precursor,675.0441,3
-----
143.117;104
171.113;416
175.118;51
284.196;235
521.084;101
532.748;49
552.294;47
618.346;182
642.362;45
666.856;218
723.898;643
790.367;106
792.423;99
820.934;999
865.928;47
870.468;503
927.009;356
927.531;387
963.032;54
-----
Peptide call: VALVGHPNREYLWLLSR (very likely)
PTMs: none; Molecular formula: C94H147N27O23; Monoisotopic mass: 2022.1163 Da; Error: -2.9 ppm; Protein: Outer membrane lipoprotein Blc (PP_4032, Q88FQ5); Species: Pseudomonas putida; Observed mass: 2022.110 Da; Residues the ladder does not order: V1-A2, P7-N8, R9-S16
Fragment annotation:
ion	m/z
a2	143.117
b2	171.113
y1	175.118
b3	284.196
y9++	618.346
b12-NH3++	666.856
y11++	723.898
y12++	792.423
y13++	820.934
y14++	870.468
y15++	927.009

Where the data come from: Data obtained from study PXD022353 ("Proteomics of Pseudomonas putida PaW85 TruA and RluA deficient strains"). organism=Pseudomonas putida KT2440. Sample conditions: strain: PaW85 (KT2440 isogenic); material: whole cells; genotype: rluA deletion; medium: M9 glucose + casamino acids; time: mid-log phase. Digestion of the proteins employed trypsin. Instrument of acquisition: LTQ Orbitrap XL.